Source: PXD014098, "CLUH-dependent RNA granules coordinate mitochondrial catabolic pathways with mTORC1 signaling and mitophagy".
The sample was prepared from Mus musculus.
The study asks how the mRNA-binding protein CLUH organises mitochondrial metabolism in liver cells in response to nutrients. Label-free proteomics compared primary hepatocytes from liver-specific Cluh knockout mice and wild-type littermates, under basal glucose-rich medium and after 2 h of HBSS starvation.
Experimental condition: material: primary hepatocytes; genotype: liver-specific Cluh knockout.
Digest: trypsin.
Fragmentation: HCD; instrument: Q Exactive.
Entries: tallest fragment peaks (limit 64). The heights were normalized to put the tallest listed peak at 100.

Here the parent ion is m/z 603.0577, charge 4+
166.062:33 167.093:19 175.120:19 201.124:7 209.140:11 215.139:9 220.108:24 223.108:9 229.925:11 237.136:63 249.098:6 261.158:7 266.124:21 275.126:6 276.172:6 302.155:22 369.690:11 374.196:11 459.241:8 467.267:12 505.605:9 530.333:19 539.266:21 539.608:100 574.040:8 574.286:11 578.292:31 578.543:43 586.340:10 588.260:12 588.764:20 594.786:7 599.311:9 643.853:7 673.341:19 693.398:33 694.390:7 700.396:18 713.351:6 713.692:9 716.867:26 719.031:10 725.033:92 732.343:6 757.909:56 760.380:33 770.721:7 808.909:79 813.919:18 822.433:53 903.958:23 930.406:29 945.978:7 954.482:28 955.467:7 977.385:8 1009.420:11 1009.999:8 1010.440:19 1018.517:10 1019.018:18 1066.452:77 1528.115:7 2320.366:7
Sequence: VHHQTYEDIDRHGKYELLR, confident
Molecular formula: C106H161N33O32
Theoretical neutral mass: 2408.1985 Da
Cleavages seen: 13 of 18
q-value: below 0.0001
Neutral mass: 2408.202 Da
Peak annotations: 175.120 [y1] | 209.140 [a2] | 237.136 [b2] | 266.124 [HQ internal] | 275.126 [HH internal] | 302.155 [b5^2] | 374.196 [b3] | 467.267 [y11^3] | 505.605 [y12^3] | 530.333 [y4] | 578.292 [y18^4] | 578.543 [y18^4 13C] | 586.340 [y9^2] | 643.853 [y10^2] | 693.398 [y5] | 700.396 [y11^2] | 725.033 [y17^3] | 757.909 [y12^2] | 770.721 [y18^3] | 813.919 [y13-NH3^2] | 822.433 [y13^2] | 903.958 [y14^2] | 945.978 [y15-NH3^2] | 954.482 [y15^2] | 1009.999 [y16-NH3^2] | 1010.440 [b8] | 1018.517 [y16^2] | 1019.018 [y16^2 13C]